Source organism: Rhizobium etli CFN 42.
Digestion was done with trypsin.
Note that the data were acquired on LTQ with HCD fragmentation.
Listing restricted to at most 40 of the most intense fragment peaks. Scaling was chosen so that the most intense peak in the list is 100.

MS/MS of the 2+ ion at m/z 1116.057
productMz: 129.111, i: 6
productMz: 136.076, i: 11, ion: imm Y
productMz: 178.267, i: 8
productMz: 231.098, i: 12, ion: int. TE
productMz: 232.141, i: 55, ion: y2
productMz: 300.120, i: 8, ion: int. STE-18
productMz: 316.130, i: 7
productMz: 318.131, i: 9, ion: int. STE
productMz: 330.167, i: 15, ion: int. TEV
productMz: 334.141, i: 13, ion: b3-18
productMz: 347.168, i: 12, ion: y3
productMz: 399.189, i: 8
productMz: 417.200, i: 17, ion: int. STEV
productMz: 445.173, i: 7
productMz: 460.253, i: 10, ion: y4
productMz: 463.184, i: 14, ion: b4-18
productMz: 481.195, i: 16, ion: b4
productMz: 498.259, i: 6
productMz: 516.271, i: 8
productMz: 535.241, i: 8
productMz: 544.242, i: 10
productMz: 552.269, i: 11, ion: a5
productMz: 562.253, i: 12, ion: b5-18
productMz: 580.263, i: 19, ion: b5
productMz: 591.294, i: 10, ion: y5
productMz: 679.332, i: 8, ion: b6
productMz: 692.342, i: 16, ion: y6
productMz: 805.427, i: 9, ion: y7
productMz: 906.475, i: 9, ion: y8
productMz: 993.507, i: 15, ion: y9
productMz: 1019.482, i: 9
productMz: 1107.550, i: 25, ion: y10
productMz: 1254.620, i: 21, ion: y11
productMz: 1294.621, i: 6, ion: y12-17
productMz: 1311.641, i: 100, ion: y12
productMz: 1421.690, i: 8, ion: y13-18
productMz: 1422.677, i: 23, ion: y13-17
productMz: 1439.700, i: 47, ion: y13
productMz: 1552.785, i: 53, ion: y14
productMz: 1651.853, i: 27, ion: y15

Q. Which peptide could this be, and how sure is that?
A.
1. YSTEVVLQGFNSTLTMLDGR | 99%

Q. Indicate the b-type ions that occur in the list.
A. b4, b5 and b6.

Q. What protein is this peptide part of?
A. Single-stranded DNA-binding protein (ssb, Q2K8E4), residues 98 to 117.

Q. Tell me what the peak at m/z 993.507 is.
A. m/z: 993.507 | Ion: y9 | Description: the last 9 residues (STLTMLDGR), charge 1+

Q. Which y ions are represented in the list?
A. y2, y3, y4, y5, y6, y7, y8, y9, y10, y11, y12, y13, y14 and y15.